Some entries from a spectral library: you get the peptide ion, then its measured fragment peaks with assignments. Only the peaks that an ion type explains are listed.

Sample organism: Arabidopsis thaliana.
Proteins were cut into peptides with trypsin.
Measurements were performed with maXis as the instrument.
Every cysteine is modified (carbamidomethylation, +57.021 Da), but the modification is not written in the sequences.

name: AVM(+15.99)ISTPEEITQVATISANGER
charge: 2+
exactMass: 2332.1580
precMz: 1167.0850
mz	Rel. Int.	Annotation
431.233	75	b4
475.224	97	y4
518.262	72	b5
546.257	80	y5
601.300	285	b6-H2O
619.307	89	b6
633.293	1000	y6
847.425	225	y8
918.459	221	y9
1017.528	74	y10
1158.077	232	p-H2O^2+
1246.644	69	y12
1316.646	106	b12
1415.707	211	b13
1486.749	164	b14
1587.779	55	b15
1682.852	80	b16-H2O
1700.878	60	b16
1701.873	109	b16 isotope
1714.861	336	y16
1902.927	60	y18
END
Est. probability: 99%

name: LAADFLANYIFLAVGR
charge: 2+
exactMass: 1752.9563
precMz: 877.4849
mz	Rel. Int.	Annotation
232.141	152	y2
331.208	104	y3
371.195	139	b4
402.247	331	y4
490.266	162	a5
515.331	211	y5
518.258	264	b5
603.346	156	a6
631.343	438	b6
662.398	570	y6
702.381	220	b7
775.479	403	y7
785.425	103	y14^2+
799.401	92	b8-NH3
816.416	137	b8
938.547	274	y8
1052.586	518	y9
1092.587	94	b10
1123.625	1000	y10
1236.710	415	y11
1383.769	145	y12
END
Est. probability: 99%

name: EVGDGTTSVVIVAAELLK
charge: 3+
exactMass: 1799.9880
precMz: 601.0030
mz	Rel. Int.	Annotation
213.160	79	int(VI)
260.199	71	y2
272.124	85	int(VGD)
314.171	78	int(AEL)
385.211	86	int(AAEL)
401.171	75	b4
502.322	72	y4
541.226	69	b6-H2O
573.361	395	y5
642.273	114	b7-H2O
644.397	838	y6
729.302	194	b8-H2O
743.465	1000	y7
747.317	112	b8
828.370	92	b9-H2O
846.383	194	b9
856.547	654	y8
945.451	97	b10
955.618	249	y9
END
Est. probability: 99%